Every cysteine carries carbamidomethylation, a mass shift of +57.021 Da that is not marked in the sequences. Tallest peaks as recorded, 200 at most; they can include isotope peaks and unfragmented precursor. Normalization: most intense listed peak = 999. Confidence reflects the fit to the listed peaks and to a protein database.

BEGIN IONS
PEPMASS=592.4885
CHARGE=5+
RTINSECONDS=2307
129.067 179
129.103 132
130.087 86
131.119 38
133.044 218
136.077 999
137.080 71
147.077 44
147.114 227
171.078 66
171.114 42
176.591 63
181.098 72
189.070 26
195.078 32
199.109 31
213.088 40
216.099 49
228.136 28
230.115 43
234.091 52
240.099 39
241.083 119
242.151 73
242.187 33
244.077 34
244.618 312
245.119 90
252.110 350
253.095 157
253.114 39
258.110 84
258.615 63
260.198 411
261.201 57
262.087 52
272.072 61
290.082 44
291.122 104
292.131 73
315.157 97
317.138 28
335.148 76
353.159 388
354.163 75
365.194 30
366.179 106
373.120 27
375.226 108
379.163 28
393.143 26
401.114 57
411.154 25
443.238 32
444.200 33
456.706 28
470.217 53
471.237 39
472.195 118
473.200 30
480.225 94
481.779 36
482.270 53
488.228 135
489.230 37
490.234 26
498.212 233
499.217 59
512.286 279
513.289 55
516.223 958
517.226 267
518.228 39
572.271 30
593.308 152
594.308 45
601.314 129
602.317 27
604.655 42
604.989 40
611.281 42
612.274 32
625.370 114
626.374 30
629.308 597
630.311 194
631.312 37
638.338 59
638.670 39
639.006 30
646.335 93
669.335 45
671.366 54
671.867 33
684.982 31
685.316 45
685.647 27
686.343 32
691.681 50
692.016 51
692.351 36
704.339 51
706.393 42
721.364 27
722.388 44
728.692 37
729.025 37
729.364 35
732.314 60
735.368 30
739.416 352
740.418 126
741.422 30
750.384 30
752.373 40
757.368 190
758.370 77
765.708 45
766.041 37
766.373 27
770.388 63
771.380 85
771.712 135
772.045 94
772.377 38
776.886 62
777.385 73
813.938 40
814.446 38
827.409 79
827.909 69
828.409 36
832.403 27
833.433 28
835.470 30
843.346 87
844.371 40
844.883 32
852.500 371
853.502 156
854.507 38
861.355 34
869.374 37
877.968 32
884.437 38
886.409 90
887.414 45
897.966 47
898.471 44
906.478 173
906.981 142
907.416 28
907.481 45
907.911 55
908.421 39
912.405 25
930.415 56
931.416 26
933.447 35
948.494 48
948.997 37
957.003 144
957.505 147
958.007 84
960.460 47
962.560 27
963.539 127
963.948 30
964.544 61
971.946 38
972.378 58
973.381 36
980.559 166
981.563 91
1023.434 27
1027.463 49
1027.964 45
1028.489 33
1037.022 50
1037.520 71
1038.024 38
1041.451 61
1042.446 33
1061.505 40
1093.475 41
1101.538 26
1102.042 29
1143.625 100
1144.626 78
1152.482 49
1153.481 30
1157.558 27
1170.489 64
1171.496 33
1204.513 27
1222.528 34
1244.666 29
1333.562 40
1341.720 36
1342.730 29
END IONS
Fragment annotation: 129.103 y1-H2O+, 130.087 y1-NH3+, 133.044 immonium C(cam), 136.077 immonium Y, 137.080 immonium Y 13C, 147.114 y1+, 171.114 int PT-CO, 181.098 int PT-H2O, 199.109 int PT, 216.099 int NT, 228.136 int LN, 230.115 int QE-CO, 234.091 int CT-CO, 240.099 int QE-H2O, 242.151 int LQ, 242.187 y2-H2O+, 244.077 int CT-H2O, 252.110 b2+, 253.095 int HD, 253.114 b2+ 13C, 258.110 int QE, 258.615 b4++, 260.198 y2+, 261.201 y2+ 13C, 262.087 int CT, 272.072 int EC-H2O, 290.082 int EC, 292.131 int YQ, 315.157 b5++, 335.148 b3-H2O+, 353.159 b3+, 354.163 b3+ 13C, 365.194 int NIH, 366.179 int IHD, 375.226 y3+, 379.163 int NTY, 443.238 int TGQR, 471.237 int GQRE, 480.225 int NIHD, 481.779 y8-H2O++, 482.270 y8-NH3++, 488.228 a4+, 489.230 a4+ 13C, 490.234 int PTYQ, 498.212 b4-H2O+, 499.217 b4-H2O+ 13C, 512.286 y4+, 513.289 y4+ 13C, 516.223 b4+, 517.226 b4+ 13C, 518.228 b4+ 13C2, 601.314 a5+, 602.317 a5+ 13C, 604.655 y15+++, 604.989 y15+++ 13C, 625.370 y5+, 626.374 y5+ 13C, 629.308 b5+, 630.311 b5+ 13C, 631.312 b5+ 13C2, 638.338 y16+++, 638.670 y16+++ 13C, 639.006 y16+++ 13C2, 671.366 y11++, 671.867 y11++ 13C, 691.681 y17+++, 692.016 y17+++ 13C, 692.351 y17+++ 13C2, 722.388 y6-NH3+, 739.416 y6+, 740.418 y6+ 13C, 741.422 y6+ 13C2, 757.368 b6+, 758.370 b6+ 13C, 777.385 y19+++, 813.938 y13++, 814.446 y13++ 13C, 835.470 y7-NH3+, 852.500 y7+, 853.502 y7+ 13C, 854.507 y7+ 13C2, 877.968 y14++, 886.409 b7+, 887.414 b7+ 13C, 897.966 y15-NH3++, 898.471 y15-NH3++ 13C, 906.478 y15++, 906.981 y15++ 13C, 907.481 y15++ 13C2, 948.494 y16-NH3++, 948.997 y16-NH3++ 13C, 957.003 y16++, 957.505 y16++ 13C, 958.007 y16++ 13C2, 963.539 y8-NH3+, 964.544 y8-NH3+ 13C, 980.559 y8+, 981.563 y8+ 13C, 1037.022 y17++, 1037.520 y17++ 13C, 1038.024 y17++ 13C2, 1101.538 y18++, 1102.042 y18++ 13C, 1143.625 y9+, 1144.626 y9+ 13C, 1204.513 b10+, 1244.666 y10+, 1341.720 y11+, 1342.730 y11+ 13C
Interpretation: HNTYLQECTGQREPTYQLNIHDIK (0.99)
Modifications: only the fixed ones | Error: -1.0 ppm | Share of listed intensity explained: 72% | Cleavages seen: 21 of 23 | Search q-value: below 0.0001 | Precursor neutral mass: 2957.406 Da | Order taken from the database: H1-N2, R12-E13

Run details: The proteins were cleaved with trypsin. The spectra come from Orbitrap Exploris 480, and fragmentation was by HCD.